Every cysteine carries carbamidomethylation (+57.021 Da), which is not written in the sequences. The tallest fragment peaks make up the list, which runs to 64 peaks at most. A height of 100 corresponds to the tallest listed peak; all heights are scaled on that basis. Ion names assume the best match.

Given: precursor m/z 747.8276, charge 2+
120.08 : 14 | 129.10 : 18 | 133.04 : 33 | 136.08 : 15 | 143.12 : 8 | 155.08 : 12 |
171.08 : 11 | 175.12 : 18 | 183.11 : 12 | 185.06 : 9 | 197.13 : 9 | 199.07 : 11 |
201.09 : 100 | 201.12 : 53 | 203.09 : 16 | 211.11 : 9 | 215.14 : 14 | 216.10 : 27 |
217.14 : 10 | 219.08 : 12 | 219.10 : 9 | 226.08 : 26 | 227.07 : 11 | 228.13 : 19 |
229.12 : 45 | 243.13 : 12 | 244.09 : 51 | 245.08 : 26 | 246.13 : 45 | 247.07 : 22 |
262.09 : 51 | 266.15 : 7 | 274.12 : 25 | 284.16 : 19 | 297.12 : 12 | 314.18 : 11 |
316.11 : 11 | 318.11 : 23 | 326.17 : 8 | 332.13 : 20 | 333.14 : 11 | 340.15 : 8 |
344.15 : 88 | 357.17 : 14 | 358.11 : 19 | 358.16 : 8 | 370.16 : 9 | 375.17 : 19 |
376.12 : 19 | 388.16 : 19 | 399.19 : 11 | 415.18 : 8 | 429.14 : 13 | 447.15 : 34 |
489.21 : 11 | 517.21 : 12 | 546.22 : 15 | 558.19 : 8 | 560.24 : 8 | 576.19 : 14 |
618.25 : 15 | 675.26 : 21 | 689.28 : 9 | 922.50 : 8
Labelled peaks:
imm. C(cam)	133.04
y2-H2O	201.09
a2	201.12
b2-H2O	211.11
y2	219.10
b2	229.12
y3-NH3	316.11
int DMA	318.11
int MAE	332.13
y3	333.14
b3	344.15
int EDM-H2O	358.11
int LTC	375.17
int EDM	376.12
int CLN	388.16
int EDMA	447.15
int TCLN	489.21
int CLNE	517.21
b5	546.22
b6	675.26
Interpretation: VEDMAELTCLNEA
Chance of being right: 99%
Theoretical neutral mass: 1493.6378 Da | Mass error: +1.9 ppm | Backbone bonds with an ion: 6 of 12 | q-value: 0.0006 | Measured neutral mass: 1493.641 Da | Peptide ends: one end was not made by the enzyme

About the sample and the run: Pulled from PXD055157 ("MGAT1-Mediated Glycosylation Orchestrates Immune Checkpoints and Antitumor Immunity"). organism=Homo sapiens. Experimental condition: strain: MDA-MB-468; material: cell lysate; extract: anti-Flag immunopurification, on-bead digest. For digestion, trypsin was used. Spectra were acquired by HCD fragmentation; the instrument was Q Exactive Plus.